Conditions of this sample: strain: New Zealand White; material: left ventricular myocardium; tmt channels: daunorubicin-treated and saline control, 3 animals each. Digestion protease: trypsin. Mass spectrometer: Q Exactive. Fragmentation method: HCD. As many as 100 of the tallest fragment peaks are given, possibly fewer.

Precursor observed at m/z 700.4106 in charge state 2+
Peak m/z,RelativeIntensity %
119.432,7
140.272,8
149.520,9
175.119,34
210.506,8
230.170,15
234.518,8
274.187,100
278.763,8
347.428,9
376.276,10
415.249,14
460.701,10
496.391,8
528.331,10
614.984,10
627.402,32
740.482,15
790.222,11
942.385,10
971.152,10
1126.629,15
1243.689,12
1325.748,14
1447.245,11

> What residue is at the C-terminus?
It is arginine (R).

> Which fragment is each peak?
175.119 (y1), 274.187 (y2), 415.249 (b2), 528.331 (b3), 627.402 (b4), 740.482 (b5), 1126.629 (b9), 230.170 (intact tag)

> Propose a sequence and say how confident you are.
* (tmt)-GQLVLAAEDVR [99%]

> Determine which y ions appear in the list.
y1 and y2.

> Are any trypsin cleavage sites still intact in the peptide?
Missed sites: 0.

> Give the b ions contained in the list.
b2, b3, b4, b5 and b9.

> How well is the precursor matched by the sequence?
Taking 700.4090 as the calculated m/z, the error equals +2.3 ppm.